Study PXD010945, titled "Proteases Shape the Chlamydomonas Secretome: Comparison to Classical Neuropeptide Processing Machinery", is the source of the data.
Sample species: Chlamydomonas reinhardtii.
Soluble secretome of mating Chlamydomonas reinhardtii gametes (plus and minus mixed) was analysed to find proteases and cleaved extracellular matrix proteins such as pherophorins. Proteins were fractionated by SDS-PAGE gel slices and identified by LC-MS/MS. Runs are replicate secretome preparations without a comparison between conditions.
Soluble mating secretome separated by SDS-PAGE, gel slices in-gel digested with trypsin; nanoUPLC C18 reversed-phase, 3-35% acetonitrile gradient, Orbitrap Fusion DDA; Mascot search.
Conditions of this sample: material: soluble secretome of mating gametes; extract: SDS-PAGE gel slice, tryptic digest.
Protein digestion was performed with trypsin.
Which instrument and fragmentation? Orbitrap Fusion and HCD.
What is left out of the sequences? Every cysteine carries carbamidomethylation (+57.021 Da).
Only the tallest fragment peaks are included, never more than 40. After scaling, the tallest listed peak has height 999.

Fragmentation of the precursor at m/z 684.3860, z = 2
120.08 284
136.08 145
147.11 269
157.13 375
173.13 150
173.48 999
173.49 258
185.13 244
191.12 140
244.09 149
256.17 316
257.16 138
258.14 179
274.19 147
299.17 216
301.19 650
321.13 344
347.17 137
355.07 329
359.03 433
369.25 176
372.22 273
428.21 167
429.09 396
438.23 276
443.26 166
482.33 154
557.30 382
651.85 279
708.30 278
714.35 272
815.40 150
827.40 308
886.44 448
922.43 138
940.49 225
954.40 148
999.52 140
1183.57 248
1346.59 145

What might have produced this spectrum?
LAALLATPNNDVR
Est. probability: 99%

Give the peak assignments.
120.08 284 unknown
136.08 145 unknown
147.11 269 unknown
157.13 375 a2
173.13 150 unknown
173.48 999 unknown
173.49 258 unknown
185.13 244 b2
191.12 140 unknown
244.09 149 unknown
256.17 316 b3
257.16 138 y2-NH3
258.14 179 unknown
274.19 147 y2
299.17 216 unknown
301.19 650 unknown
321.13 344 unknown
347.17 137 unknown
355.07 329 unknown
359.03 433 unknown
369.25 176 b4
372.22 273 unknown
428.21 167 unknown
429.09 396 unknown
438.23 276 unknown
443.26 166 unknown
482.33 154 b5
557.30 382 unknown
651.85 279 unknown
708.30 278 unknown
714.35 272 y6
815.40 150 y7
827.40 308 unknown
886.44 448 y8
922.43 138 unknown
940.49 225 unknown
954.40 148 unknown
999.52 140 y9
1183.57 248 unknown
1346.59 145 unknown
Probably mixed in: ALNEINQFYQK, charge 2, m/z 684.35; its peaks: 147.11 = y1, 299.17 = b3, 428.21 = b4, 438.23 = y3, 827.40 = y6, 940.49 = y7, 1183.57 = y9